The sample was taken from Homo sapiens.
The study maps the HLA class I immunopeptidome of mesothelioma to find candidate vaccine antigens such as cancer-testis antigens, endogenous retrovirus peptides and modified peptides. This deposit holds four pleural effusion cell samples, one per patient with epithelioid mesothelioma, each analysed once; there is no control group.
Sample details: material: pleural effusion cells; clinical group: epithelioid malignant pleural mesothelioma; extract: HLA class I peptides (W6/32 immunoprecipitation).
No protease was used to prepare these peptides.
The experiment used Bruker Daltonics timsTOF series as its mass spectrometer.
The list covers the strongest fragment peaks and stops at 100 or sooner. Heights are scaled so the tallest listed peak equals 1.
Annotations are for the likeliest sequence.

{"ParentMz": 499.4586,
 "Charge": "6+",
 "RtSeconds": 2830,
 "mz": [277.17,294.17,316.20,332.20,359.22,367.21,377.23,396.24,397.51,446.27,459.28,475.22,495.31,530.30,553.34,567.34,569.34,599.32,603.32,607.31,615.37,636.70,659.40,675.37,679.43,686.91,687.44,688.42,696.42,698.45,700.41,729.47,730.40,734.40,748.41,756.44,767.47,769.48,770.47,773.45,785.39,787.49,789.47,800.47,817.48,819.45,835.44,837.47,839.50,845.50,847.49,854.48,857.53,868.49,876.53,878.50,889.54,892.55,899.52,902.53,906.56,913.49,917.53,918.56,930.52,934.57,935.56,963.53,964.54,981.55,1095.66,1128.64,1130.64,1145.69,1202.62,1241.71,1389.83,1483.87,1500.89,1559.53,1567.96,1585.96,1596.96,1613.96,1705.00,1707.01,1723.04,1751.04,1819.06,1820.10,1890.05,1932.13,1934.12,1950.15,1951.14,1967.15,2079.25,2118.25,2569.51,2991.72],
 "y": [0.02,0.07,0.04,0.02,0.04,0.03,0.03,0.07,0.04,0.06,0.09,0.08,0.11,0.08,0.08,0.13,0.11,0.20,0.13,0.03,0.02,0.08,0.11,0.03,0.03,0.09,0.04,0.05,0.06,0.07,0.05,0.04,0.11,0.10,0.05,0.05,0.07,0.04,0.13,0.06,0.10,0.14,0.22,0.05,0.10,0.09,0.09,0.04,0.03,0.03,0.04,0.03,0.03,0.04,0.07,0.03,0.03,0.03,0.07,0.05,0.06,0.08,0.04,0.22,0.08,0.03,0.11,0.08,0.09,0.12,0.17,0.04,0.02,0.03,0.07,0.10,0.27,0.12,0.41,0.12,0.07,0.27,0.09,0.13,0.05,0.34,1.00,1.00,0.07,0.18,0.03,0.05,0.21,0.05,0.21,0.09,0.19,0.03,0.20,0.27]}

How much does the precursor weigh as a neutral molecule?
Neutral mass: 2990.708 Da; formula: (m/z − 1.00728) × 6.

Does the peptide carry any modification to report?
No reportable modification.

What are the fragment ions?
mz,ion
1751.04,b14
1723.04,a14
1500.89,b12
1585.96,a13
2991.72,p
1951.14,b16
1934.12,b16-NH3
599.32,y5
2079.25,b17
1095.66,b18-NH3++
787.49,b6
567.34,internal PGRQK
1613.96,b13
770.47,b6-NH3
1483.87,b12-NH3
495.31,b4-NH3
659.40,b5
785.39,y6
817.48,b20+++
1241.71,y10
459.28,b7-NH3++
1596.96,b13-NH3
686.91,b11++
530.30,internal SKKW
913.49,y7
294.17,y2
769.48,b6-H2O
1128.64,y9
917.53,b7-NH3
367.21,b3-NH3
377.23,y3-H2O
934.57,b7

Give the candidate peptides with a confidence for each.
RRAKFKFPGRQKIHISKKWGFTKF
Est. probability: 99%

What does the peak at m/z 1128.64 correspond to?
The peak at m/z 1128.64 is assigned to y9, which represents the last 9 residues (SKKWGFTKF), charge 1+.

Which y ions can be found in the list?
y2, y5, y6, y7, y9 and y10.

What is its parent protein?
Ribosomal protein uL16-like (RPL10L, Q96L21), residues 153 to 176; the same sequence is also encoded elsewhere (other genes: 1).